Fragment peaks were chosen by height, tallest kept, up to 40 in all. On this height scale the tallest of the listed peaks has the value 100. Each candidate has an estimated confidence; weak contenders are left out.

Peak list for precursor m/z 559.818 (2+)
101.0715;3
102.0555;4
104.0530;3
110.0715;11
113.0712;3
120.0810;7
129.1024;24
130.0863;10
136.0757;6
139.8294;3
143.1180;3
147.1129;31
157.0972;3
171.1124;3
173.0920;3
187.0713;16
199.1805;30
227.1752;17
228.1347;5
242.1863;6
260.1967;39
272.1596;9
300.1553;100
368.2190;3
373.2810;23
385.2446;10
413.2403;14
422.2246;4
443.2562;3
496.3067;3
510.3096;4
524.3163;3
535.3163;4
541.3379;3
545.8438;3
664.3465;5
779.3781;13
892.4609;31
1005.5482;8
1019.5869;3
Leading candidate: ILLDELSSTK
Estimated confidence: almost certain, 99%
Lower-ranked matches: n/a
PTMs: none
Molecular formula: C49H87N11O18
Theoretical neutral mass: 1117.6231 Da
Intensity explained: 37%
Organism: Mus musculus
Residues whose order the peaks leave open: E5-L6, S7-T9
Ions assigned:
102.0555,immonium E
129.1024,y1-H2O
130.0863,y1-NH3
147.1129,y1
199.1805,a2
227.1752,b2
422.2246,y4
664.3465,y6
779.3781,y7
892.4609,y8
1005.5482,y9

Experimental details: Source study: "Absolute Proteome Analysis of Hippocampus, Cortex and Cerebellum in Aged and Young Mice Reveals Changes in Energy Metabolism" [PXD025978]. The biological material was derived from Mus musculus. Sample details: strain: C57BL/10J; extract: SDS lysate, MED FASP LysC and trypsin digest. The protease used was trypsin. Instrument: Q Exactive HF (fragmentation by HCD).